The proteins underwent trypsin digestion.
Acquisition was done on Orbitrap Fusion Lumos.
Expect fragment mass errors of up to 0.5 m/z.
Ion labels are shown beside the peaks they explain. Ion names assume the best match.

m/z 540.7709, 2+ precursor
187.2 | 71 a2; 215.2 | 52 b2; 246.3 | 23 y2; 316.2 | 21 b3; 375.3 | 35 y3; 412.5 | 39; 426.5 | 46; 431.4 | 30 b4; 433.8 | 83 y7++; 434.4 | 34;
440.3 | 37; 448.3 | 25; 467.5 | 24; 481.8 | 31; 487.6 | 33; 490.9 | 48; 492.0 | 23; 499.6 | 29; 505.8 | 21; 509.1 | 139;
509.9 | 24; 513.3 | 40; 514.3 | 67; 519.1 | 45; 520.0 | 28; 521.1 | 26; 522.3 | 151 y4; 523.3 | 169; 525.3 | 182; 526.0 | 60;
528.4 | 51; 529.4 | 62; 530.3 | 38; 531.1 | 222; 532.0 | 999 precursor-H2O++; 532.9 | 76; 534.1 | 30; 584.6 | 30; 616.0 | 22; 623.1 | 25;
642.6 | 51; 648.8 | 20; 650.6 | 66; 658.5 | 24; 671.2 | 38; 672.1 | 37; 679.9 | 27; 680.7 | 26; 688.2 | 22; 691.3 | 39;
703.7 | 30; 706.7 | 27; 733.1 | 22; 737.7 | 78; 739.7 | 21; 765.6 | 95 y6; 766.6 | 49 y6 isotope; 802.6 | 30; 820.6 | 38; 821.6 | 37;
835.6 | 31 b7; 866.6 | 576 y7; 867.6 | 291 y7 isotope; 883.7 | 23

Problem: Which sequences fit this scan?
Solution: {"TLTDQFEAR": 0.99}